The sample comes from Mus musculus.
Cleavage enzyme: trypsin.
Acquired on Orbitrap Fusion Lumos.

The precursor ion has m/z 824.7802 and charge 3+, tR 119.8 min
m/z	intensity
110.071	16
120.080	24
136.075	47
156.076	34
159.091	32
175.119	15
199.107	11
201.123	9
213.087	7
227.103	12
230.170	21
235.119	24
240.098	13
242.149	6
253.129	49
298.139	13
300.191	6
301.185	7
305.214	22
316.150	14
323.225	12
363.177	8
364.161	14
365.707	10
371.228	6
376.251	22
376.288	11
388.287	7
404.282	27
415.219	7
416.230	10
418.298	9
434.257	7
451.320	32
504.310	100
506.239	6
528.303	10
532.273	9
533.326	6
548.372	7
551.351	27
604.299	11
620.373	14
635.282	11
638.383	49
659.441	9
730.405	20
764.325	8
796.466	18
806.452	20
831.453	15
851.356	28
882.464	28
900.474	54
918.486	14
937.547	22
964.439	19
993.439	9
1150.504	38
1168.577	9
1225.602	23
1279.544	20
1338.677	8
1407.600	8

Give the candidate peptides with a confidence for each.
[TMTpro]-AQPETSYSGLLIDSLVLQPH (99%)

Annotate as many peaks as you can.
110.071: H immonium
136.075: Y immonium
156.076: y1
235.119: y2-H2O
253.129: y2
298.139: internal-IDS-H2O
300.191: internal-SLV
305.214: cleaved tag
316.150: internal-IDS
363.177: y3-H2O
364.161: y3-NH3
371.228: internal-SGLL
376.251: b1
415.219: internal-DSLV
504.310: b2
730.405: b4
831.453: b5
900.474: b6-H2O
918.486: b6
1168.577: b8
1225.602: b9
1338.677: b10

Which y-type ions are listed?
y1 and y2.

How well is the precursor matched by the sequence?
Error in ppm: -1.8 (calculated m/z 824.7817).

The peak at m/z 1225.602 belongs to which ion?
Peak m/z 1225.602 -> b9: the first 9 residues (AQPETSYSG), charge 1+.